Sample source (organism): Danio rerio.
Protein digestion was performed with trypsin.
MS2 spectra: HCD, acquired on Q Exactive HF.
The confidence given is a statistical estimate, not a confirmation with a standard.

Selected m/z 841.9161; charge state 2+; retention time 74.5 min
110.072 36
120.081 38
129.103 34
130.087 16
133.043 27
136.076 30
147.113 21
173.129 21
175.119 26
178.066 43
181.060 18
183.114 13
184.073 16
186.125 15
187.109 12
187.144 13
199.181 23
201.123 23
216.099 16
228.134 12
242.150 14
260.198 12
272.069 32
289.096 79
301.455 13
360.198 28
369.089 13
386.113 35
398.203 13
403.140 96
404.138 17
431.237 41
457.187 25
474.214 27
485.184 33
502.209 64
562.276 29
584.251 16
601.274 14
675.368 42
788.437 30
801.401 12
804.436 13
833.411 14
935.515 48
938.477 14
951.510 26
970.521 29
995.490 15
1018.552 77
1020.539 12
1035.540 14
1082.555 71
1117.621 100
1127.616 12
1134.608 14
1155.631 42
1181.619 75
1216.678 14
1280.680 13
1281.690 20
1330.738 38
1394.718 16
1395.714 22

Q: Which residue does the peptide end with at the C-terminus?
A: R, that is, arginine.

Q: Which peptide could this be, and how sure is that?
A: C(+57.02)QNVVM(+15.99)FILMAGQR
Est. probability: 99%

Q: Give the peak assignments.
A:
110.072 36 ?
120.081 38 imm. F
129.103 34 ?
130.087 16 ?
133.043 27 a1
136.076 30 ?
147.113 21 ?
173.129 21 ?
175.119 26 y1
178.066 43 ?
181.060 18 ?
183.114 13 ?
184.073 16 ?
186.125 15 ?
187.109 12 ?
187.144 13 ?
199.181 23 ?
201.123 23 ?
216.099 16 ?
228.134 12 ?
242.150 14 ?
260.198 12 ?
272.069 32 b2-NH3
289.096 79 b2
301.455 13 ?
360.198 28 y3
369.089 13 ?
386.113 35 b3-NH3
398.203 13 ?
403.140 96 b3
404.138 17 ?
431.237 41 y4
457.187 25 ?
474.214 27 a4
485.184 33 b4-NH3
502.209 64 b4
562.276 29 y5
584.251 16 b5-NH3
601.274 14 b5
675.368 42 y6
788.437 30 y7
801.401 12 ?
804.436 13 ?
833.411 14 precursor-NH3^2
935.515 48 y8
938.477 14 ?
951.510 26 ?
970.521 29 ?
995.490 15 ?
1018.552 77 y9-CH4SO
1020.539 12 ?
1035.540 14 ?
1082.555 71 y9
1117.621 100 y10-CH4SO
1127.616 12 ?
1134.608 14 ?
1155.631 42 ?
1181.619 75 y10
1216.678 14 ?
1280.680 13 y11
1281.690 20 y11 isotope
1330.738 38 y12-CH4SO
1394.718 16 y12
1395.714 22 y12 isotope

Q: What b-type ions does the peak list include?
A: b2, b3, b4 and b5.

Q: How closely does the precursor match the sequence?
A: The calculated m/z equals 841.9124; accordingly, the error equals +4.4 ppm.

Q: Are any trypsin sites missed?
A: None present.

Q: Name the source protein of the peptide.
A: Collagen alpha-6(VI) chain isoform X1 (LOC100535278, A0AC58H351), residues 2491 to 2504.